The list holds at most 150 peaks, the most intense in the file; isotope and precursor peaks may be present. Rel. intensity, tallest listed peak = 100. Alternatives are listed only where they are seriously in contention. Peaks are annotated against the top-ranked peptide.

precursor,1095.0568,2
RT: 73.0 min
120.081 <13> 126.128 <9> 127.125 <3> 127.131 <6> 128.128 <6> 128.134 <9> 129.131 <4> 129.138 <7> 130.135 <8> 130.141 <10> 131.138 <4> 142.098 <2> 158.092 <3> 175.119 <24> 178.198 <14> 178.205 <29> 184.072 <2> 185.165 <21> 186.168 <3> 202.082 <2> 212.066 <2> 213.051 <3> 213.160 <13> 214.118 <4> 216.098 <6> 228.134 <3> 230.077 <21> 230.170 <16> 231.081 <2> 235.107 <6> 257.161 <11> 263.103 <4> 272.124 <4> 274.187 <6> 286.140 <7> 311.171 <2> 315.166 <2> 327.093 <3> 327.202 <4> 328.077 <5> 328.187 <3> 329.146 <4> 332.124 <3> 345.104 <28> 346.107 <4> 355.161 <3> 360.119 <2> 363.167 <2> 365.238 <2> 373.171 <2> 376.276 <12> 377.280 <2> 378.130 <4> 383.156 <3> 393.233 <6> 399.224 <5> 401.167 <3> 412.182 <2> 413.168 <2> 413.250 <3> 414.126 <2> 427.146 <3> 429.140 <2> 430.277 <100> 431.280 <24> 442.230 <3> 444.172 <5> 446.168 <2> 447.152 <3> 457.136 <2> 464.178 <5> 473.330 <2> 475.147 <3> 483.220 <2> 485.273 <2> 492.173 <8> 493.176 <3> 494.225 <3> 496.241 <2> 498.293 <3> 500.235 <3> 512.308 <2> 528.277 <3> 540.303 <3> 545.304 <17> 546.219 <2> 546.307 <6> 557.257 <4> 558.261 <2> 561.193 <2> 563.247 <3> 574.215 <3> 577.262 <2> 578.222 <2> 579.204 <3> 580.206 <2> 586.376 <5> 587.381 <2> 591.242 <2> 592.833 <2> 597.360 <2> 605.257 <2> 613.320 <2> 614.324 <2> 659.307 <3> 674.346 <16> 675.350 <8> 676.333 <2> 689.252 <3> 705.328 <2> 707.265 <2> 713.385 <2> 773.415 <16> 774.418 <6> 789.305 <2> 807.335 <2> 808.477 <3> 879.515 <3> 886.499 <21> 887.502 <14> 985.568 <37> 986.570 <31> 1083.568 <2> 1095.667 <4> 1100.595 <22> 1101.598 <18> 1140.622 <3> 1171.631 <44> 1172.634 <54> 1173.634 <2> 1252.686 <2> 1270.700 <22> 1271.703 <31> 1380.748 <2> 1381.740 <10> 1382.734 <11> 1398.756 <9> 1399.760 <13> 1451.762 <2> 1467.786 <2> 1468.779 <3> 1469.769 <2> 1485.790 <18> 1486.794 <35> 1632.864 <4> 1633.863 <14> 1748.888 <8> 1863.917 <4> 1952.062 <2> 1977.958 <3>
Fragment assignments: imm. F = 120.08 | reporter = 126.13 | reporter = 127.13 | reporter = 127.13 | reporter = 128.13 | reporter = 128.13 | reporter = 129.13 | reporter = 129.14 | reporter = 130.14 | reporter = 130.14 | reporter = 131.14 | y1-NH3 = 158.09 | y1 = 175.12 | a2 = 185.17 | a2 13C = 186.17 | ND-CO internal = 202.08 | b2 = 213.16 | VN internal = 214.12 | SQ internal = 216.10 | QV internal = 228.13 | ND internal = 230.08 | ND internal 13C = 231.08 | FS internal = 235.11 | y2-NH3 = 257.16 | DF internal = 263.10 | DGV internal = 272.12 | y2 = 274.19 | VAD internal = 286.14 | SQV internal = 315.17 | b3 = 327.20 | DVL internal = 328.19 | VND internal = 329.15 | NDD internal = 345.10 | NDD internal 13C = 346.11 | FSQ internal = 363.17 | DDF internal = 378.13 | ADVL internal = 399.22 | VEDG internal = 401.17 | y4-NH3 = 413.25 | y4 = 430.28 | y4 13C = 431.28 | b4 = 442.23 | VNDD internal = 444.17 | NDDF internal = 492.17 | NDDF internal 13C = 493.18 | y5-NH3 = 528.28 | y5 = 545.30 | y5 13C = 546.31 | b5 = 557.26 | b5 13C = 558.26 | y6 = 674.35 | y6 13C = 675.35 | y7 = 773.42 | y7 13C = 774.42 | y8 = 886.50 | y8 13C = 887.50 | y9 = 985.57 | y9 13C = 986.57 | y10-NH3 = 1083.57 | y10 = 1100.60 | y10 13C = 1101.60 | y11 = 1171.63 | y11 13C = 1172.63 | y11 13C2 = 1173.63 | y12-H2O = 1252.69 | y12 = 1270.70 | y12 13C = 1271.70 | y13-H2O = 1380.75 | y13-NH3 = 1381.74 | y13-NH3 13C = 1382.73 | y13 = 1398.76 | y13 13C = 1399.76 | y14-H2O = 1467.79 | y14-H2O 13C = 1468.78 | y14 = 1485.79 | y15 = 1632.86
Sequence: IVNDDFSQVADVLVEDGVVR [99%]
Mods: none
Molecular formula: C95H153N25O34
Theoretical neutral mass: 2188.1012 Da
Mass error: -1.0 ppm
Protein match: Dihydropyrimidinase (Dpys, Q9EQF5)
Protein's organism: Mus musculus
Residues the ladder does not order: I1-V2, G17-V18

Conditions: Source species: Mus musculus. The sample: run type: fraction series; material: liver; genotype: Hlcs floxed; time: 24 h fasted; tmt mix: eGFP-injected control and iCre-injected Hlcs liver knockout; fraction: 12. Digested with trypsin. Spectra were acquired by HCD fragmentation; the instrument was Orbitrap Fusion Lumos.